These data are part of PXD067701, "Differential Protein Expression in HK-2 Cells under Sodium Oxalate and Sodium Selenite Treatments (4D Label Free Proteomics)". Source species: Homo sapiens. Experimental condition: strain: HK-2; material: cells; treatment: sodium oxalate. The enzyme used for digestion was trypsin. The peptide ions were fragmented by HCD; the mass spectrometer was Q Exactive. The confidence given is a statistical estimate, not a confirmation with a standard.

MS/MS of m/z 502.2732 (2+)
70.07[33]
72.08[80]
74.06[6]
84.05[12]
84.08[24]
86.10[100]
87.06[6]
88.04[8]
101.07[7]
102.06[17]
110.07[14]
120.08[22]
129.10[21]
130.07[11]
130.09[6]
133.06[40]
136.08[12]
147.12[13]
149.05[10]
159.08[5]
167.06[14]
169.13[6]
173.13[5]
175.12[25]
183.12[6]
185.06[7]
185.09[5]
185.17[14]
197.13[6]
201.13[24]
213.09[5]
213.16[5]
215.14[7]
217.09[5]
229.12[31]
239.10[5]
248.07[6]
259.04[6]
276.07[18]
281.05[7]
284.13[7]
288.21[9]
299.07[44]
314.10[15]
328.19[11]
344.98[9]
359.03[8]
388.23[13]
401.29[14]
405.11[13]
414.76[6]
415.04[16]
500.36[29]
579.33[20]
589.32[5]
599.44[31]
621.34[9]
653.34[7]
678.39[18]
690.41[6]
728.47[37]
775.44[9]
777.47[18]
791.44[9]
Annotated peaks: 175.12 = y1 | 288.21 = y2 | 401.29 = y3 | 500.36 = y4 | 599.44 = y5 | 728.47 = y6 | 276.07 = b2 | 405.11 = b3 | 88.04 = a1 | 248.07 = a2 | 328.19 = internal EVV | 72.08 = V immonium | 84.05 = E-H2O immonium | 86.10 = L/I immonium | 102.06 = E immonium
Likeliest peptide: DC[Carbamidomethyl]EVVLLR
Reliability: very strong
Molecular formula: C42H74N12O14S
Mass error: +15.0 ppm
Share of listed intensity explained: 40%
Cleavages seen: 6 of 7
From protein: Polyamine-transporting ATPase 13A3 (ATP13A3, Q9H7F0)
Protein positions: 66-73